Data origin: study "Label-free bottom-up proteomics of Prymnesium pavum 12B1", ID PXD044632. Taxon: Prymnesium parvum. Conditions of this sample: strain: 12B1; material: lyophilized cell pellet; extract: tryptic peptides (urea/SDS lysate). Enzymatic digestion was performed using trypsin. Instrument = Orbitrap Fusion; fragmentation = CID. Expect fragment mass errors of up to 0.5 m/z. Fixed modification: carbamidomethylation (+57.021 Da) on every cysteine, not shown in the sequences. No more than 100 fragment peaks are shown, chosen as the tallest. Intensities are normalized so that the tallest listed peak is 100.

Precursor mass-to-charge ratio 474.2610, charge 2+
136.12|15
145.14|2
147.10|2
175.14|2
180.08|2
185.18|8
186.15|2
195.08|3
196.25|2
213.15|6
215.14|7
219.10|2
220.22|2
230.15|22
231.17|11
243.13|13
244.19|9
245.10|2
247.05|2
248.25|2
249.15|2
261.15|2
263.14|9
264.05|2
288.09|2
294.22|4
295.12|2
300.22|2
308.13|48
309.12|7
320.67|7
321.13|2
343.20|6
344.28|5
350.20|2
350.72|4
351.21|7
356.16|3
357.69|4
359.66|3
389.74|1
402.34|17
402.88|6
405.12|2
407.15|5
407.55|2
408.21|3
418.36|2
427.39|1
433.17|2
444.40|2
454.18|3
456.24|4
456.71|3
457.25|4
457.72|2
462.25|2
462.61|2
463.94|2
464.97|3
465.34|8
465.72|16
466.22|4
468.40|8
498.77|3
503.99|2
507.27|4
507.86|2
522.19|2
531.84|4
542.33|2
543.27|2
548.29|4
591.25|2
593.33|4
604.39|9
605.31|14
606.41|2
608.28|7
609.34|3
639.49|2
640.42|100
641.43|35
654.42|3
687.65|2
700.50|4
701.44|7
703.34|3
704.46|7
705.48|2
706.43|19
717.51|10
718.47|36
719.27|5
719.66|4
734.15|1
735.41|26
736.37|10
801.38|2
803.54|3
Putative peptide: SGYPVSLPK
Confidence: 99%
Runners-up: none
Modified residues: none | Calculated monoisotopic mass: 946.5124 Da | Precursor error: -5.2 ppm | Share of listed intensity explained: 36% | Backbone bonds with an ion: 4 of 8 | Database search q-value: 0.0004 | Source protein: Uncharacterized protein (AB1Y20_023197, A0AB34JER7) | Neutral mass: 946.507 Da
Fragment annotation: {"136.12": "imm Y", "263.14": "y5-18^2", "308.13": "b3", "402.34": "y7^2", "444.40": "y4", "465.34": "precursor-18^2", "640.42": "y6", "641.43": "y6 13C", "704.46": "b7", "705.48": "b7 13C", "803.54": "y7"}